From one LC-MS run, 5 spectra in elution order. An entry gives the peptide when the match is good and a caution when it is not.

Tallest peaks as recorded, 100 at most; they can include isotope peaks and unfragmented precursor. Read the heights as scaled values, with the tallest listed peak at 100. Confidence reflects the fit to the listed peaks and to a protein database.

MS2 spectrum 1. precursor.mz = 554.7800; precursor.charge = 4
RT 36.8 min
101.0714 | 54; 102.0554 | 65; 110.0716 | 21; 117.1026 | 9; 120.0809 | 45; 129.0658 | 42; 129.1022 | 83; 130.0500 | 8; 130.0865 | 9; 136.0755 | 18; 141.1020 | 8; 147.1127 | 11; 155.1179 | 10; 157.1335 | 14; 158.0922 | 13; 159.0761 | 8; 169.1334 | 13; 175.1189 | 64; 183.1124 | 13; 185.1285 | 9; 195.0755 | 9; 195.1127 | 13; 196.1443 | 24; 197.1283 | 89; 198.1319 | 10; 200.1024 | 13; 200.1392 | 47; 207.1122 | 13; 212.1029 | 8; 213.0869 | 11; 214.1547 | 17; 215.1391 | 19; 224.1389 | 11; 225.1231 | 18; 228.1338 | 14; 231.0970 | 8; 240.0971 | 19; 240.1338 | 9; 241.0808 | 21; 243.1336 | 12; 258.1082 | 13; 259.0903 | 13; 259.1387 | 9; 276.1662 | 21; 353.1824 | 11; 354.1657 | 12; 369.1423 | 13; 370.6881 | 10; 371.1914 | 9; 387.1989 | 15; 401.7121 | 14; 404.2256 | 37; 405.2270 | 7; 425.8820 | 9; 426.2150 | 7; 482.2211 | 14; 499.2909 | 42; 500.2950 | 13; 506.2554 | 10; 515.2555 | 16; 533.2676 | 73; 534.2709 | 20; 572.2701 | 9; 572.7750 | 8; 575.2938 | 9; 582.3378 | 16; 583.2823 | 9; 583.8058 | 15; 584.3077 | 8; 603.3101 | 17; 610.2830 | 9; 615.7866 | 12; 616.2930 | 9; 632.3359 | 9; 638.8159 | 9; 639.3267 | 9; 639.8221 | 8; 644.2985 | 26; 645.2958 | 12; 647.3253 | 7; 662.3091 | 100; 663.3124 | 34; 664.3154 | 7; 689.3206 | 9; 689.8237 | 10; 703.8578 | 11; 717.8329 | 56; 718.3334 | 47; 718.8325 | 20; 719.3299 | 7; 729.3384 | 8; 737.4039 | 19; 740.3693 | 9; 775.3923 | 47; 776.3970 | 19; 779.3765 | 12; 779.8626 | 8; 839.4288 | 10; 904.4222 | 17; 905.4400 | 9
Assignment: QIEEQTKKAQQELEEQTR [highly likely, 90%]
Peak labels: 175.1189 y1, 276.1662 y2, 404.2256 y3, 533.2676 y4, 662.3091 y5, 775.3923 y6, 729.3384 b6, 158.0922 y1-NH3, 259.1387 y2-NH3, 387.1989 y3-NH3, 515.2555 y4-H2O, 644.2985 y5-H2O, 572.2701 y9-NH3^2+, 224.1389 b2-H2O, 225.1231 b2-NH3, 353.1824 b3-H2O, 354.1657 b3-NH3, 482.2211 b4-H2O, 610.2830 b5-H2O, 839.4288 b7-H2O, 583.8058 b10-H2O^2+, 101.0714 a1, 214.1547 a2, 371.1914 int QEL, 102.0554 E immonium, 405.2270 y3 isotope, 534.2709 y4 isotope, 572.7750 y9-NH3^2+ isotope, 584.3077 b10-H2O^2+ isotope, 645.2958 y5-H2O isotope, 663.3124 y5 isotope, 664.3154 y5 2nd isotope, 776.3970 y6 isotope

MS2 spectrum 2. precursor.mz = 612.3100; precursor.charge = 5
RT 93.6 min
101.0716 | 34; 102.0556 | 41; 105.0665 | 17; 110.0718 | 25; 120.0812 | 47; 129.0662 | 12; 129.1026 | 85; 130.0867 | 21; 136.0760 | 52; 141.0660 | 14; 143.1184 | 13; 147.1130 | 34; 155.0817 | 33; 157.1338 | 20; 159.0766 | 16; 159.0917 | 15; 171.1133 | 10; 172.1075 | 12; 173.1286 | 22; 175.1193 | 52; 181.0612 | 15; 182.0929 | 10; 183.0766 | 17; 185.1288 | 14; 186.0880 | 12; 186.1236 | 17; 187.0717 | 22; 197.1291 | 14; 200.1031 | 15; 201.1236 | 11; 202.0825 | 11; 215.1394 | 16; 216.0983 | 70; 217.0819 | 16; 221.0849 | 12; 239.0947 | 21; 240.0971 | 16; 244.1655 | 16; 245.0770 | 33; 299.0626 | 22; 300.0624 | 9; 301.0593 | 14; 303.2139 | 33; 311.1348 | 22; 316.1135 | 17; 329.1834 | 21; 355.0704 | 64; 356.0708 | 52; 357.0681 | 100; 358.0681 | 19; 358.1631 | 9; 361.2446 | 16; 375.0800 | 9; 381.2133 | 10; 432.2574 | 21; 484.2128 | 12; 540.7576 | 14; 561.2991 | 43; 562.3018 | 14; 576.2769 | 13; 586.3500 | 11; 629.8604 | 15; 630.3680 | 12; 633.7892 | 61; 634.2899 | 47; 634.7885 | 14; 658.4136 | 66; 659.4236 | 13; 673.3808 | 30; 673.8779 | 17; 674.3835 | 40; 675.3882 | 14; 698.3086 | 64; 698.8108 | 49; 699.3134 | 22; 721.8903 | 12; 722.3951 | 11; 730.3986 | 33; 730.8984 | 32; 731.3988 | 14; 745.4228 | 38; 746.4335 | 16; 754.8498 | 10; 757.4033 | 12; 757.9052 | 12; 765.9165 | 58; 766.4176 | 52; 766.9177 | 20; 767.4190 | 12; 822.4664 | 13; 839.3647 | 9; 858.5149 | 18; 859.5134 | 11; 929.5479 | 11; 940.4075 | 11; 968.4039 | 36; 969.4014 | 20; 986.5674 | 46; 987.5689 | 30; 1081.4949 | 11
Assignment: QAQQERDELADEIANSSGKGALALEEKR at M+1 [more likely than not, 80%]
Peak labels: 175.1193 y1, 303.2139 y2, 432.2574 y3, 561.2991 y4, 674.3835 y5, 745.4228 y6, 858.5149 y7, 929.5479 y8, 986.5674 y9, 586.3500 y11^2+, 629.8604 y12^2+, 673.3808 y13^2+, 730.3986 y14^2+, 765.9165 y15^2+, 822.4664 y16^2+, 200.1031 b2, 329.1834 y5-NH3^2+, 721.8903 y14-NH3^2+, 757.4033 y15-NH3^2+, 182.0929 b2-H2O, 183.0766 b2-NH3, 311.1348 b3-NH3, 839.3647 b7-NH3, 968.4039 b8-NH3, 484.2128 b8-H2O^2+, 1081.4949 b9-NH3, 540.7576 b9-H2O^2+, 576.2769 b10-H2O^2+, 633.7892 b11-H2O^2+, 698.3086 b12-H2O^2+, 754.8498 b13-H2O^2+, 101.0716 a1, 172.1075 a2, 129.0662 int GA, 157.1338 int LA-CO, 159.0766 int AD-CO, 185.1288 int LA, 186.0880 int AN, 186.1236 int GK, 187.0717 int AD, 202.0825 int NS, 217.0819 int DE-CO, 245.0770 int DE, 316.1135 int ADE, 358.1631 int DEL, 102.0556 E immonium, 562.3018 y4 isotope, 630.3680 y12^2+ isotope, 634.2899 b11-H2O^2+ isotope, 634.7885 b11-H2O^2+ 2nd isotope, 673.8779 y13^2+ isotope, 675.3882 y5 isotope, 698.8108 b12-H2O^2+ isotope, 699.3134 b12-H2O^2+ 2nd isotope, 722.3951 y14-NH3^2+ isotope, 730.8984 y14^2+ isotope, 731.3988 y14^2+ 2nd isotope, 757.9052 y15-NH3^2+ isotope, 766.4176 y15^2+ isotope, 766.9177 y15^2+ 2nd isotope, 767.4190 y15^2+ 3rd isotope, 859.5134 y7 isotope, 969.4014 b8-NH3 isotope, 987.5689 y9 isotope

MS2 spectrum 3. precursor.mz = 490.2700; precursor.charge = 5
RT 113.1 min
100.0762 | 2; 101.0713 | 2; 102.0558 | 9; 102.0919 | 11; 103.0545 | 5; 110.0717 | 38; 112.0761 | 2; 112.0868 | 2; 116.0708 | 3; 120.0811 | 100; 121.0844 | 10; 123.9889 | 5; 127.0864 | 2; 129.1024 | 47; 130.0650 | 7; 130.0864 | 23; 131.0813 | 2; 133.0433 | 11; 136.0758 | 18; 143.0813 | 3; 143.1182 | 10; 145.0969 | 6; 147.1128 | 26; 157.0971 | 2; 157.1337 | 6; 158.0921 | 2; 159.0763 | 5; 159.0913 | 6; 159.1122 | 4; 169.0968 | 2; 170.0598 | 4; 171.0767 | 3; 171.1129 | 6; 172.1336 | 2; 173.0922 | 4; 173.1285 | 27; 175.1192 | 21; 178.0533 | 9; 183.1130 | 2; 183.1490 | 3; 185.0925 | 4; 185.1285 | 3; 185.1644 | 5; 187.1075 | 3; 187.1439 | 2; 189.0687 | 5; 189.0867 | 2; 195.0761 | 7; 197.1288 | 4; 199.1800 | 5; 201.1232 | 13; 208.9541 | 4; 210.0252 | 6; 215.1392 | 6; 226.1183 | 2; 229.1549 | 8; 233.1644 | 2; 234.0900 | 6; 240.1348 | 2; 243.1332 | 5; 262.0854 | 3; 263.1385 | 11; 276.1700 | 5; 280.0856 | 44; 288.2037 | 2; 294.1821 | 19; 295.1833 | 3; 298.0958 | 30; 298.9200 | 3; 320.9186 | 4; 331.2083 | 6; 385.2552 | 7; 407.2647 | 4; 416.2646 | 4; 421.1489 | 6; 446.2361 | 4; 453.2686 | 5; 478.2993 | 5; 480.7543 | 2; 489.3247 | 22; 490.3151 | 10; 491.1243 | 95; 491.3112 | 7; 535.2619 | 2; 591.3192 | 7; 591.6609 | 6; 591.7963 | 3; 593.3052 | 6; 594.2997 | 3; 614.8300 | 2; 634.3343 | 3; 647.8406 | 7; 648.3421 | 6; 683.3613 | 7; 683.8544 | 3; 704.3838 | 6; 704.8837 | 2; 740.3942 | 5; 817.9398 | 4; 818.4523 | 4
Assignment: C(+57.02)TTSILHNLSHHREGLLAIFK [highly likely, 90%]
Peak labels: 147.1128 y1, 294.1821 y2, 407.2647 y3, 478.2993 y4, 704.3838 y12^2+, 591.3192 y15^3+, 262.0854 b2, 129.1024 y1-H2O, 130.0864 y1-NH3, 276.1700 y2-H2O, 133.0433 a1, 234.0900 a2, 102.0558 E immonium, 110.0717 H immonium, 112.0868 R-NH3 immonium, 120.0811 F immonium, 121.0844 F immonium isotope, 295.1833 y2 isotope, 704.8837 y12^2+ isotope

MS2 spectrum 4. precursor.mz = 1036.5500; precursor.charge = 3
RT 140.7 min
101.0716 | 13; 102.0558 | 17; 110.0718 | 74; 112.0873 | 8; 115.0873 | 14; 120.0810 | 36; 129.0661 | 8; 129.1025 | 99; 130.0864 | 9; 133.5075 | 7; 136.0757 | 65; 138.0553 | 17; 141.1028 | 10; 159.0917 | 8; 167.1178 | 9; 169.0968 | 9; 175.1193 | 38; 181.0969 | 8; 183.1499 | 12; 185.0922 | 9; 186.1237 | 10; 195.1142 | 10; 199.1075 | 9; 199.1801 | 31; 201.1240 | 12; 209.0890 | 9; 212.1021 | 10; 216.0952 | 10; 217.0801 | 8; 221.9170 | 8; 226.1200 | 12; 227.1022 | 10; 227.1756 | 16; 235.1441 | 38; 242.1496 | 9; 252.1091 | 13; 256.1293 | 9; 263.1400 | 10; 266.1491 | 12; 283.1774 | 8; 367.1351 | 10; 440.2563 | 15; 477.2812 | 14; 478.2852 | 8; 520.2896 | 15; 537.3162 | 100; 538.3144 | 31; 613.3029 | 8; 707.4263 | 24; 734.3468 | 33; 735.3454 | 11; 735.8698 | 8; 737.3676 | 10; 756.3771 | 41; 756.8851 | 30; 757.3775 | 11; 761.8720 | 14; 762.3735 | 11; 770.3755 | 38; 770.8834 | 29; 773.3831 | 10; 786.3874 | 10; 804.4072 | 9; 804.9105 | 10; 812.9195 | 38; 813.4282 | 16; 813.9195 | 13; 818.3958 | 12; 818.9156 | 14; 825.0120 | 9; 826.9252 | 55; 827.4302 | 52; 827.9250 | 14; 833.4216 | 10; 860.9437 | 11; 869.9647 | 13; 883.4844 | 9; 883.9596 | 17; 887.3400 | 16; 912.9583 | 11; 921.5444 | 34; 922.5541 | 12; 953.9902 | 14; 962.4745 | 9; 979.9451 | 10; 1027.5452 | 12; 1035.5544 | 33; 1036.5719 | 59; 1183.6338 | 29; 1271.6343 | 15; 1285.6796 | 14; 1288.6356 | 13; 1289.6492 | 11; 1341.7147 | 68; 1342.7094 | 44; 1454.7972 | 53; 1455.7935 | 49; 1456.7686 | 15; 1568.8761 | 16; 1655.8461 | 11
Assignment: VYEGERPLTKDNHLLGTFDLTGIPPAPR at M+1 [highly likely, 90%]
Peak labels: 175.1193 y1, 440.2563 y4, 537.3162 y5, 707.4263 y7, 921.5444 y9, 1183.6338 y11, 1341.7147 y13, 1454.7972 y14, 263.1400 b2, 734.3468 b6, 1288.6356 b11, 770.3755 b13^2+, 826.9252 b14^2+, 1285.6796 b23^2+, 520.2896 y5-NH3, 1271.6343 b11-NH3, 761.8720 b13-NH3^2+, 818.3958 b14-NH3^2+, 953.9902 b17-NH3^2+, 235.1441 a2, 141.1028 int PA-CO, 167.1178 int PP-CO, 169.0968 int PA, 195.1142 int PP, 199.1801 int LL-CO, 227.1756 int LL, 252.1091 int NH, 266.1491 int PPA, 367.1351 int DNH, 102.0558 E immonium, 110.0718 H immonium, 112.0873 R-NH3 immonium, 120.0810 F immonium, 136.0757 Y immonium, 538.3144 y5 isotope, 735.3454 b6 isotope, 762.3735 b13-NH3^2+ isotope, 770.8834 b13^2+ isotope, 827.4302 b14^2+ isotope, 827.9250 b14^2+ 2nd isotope, 922.5541 y9 isotope, 1289.6492 b11 isotope, 1342.7094 y13 isotope, 1455.7935 y14 isotope

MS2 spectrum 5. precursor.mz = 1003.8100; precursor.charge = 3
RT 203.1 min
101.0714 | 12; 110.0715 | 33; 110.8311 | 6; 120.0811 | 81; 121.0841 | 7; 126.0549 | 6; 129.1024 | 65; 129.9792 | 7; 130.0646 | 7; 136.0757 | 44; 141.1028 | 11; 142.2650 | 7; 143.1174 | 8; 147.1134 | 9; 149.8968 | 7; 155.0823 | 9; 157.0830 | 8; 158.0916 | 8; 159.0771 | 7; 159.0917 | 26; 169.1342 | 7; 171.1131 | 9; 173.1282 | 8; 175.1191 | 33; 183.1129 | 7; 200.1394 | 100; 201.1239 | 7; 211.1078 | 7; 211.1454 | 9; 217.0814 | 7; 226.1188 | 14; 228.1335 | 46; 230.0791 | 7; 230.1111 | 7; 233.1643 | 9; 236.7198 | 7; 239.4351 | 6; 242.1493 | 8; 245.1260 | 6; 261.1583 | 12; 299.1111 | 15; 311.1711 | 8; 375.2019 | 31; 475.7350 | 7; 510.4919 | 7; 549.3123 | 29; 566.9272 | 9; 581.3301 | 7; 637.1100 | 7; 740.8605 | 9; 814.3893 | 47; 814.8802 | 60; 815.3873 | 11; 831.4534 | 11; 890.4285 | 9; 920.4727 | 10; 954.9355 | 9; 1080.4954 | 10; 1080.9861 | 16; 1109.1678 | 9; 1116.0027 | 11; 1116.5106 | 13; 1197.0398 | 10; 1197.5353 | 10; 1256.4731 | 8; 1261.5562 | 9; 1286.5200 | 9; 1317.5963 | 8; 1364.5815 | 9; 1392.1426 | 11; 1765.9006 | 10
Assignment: NIFLQYASTEVDGERYMTPEDFVQR at M+1 [highly likely, 90%]
Peak labels: 175.1191 y1, 549.3123 y4, 890.4285 y7, 814.3893 y13^2+, 1197.0398 y20^2+, 1317.5963 y22^2+, 228.1335 b2, 375.2019 b3, 158.0916 y1-NH3, 211.1078 b2-NH3, 200.1394 a2, 159.0771 int AS, 233.1643 int IF-CO, 242.1493 int LQ, 261.1583 int IF, 101.0714 Q immonium, 120.0811 F immonium, 136.0757 Y immonium, 121.0841 F immonium isotope, 1197.5353 y20^2+ isotope

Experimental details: The sample comes from Homo sapiens. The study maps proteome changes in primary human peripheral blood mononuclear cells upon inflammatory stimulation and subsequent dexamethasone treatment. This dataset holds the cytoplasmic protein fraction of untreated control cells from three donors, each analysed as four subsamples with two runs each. Sample conditions: material: peripheral blood mononuclear cells; treatment: untreated control; extract: cytoplasmic proteins; method: LC-MS/MS, Q Exactive. Cleavage enzyme: trypsin. Peptide fragmentation: HCD.